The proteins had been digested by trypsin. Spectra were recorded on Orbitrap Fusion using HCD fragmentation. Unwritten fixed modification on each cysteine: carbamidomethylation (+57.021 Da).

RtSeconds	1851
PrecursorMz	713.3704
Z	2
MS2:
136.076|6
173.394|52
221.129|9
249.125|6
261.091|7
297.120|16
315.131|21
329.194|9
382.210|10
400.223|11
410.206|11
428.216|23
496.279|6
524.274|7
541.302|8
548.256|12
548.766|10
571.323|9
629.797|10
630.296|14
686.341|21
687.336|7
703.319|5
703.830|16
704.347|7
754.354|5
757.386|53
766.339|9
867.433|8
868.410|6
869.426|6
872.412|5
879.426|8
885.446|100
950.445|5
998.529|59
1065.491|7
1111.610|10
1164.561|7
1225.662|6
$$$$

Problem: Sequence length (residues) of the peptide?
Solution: 13 residues long.

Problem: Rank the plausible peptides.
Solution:
#1 EANLIQGEIEGPR 0.99

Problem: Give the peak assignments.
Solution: b3-H2O+ 297.120, b3+ 315.131, y3+ 329.194, a4+ 400.223, b4-H2O+ 410.206, b4+ 428.216, b5-NH3+ 524.274, b5+ 541.302, y5+ 571.323, y7+ 757.386, y8-H2O+ 867.433, y8+ 885.446, y9+ 998.529, y10+ 1111.610, y11+ 1225.662

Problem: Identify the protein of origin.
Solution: HTH-type transcriptional repressor CzrA (czrA1, A0A0D8FYX5), residues 96 to 108.

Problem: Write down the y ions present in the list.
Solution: y3, y5, y7, y8, y9, y10 and y11.

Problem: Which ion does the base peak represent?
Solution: The peak at m/z 885.446 is assigned to y8+, which represents the last 8 residues (QGEIEGPR), charge 1+.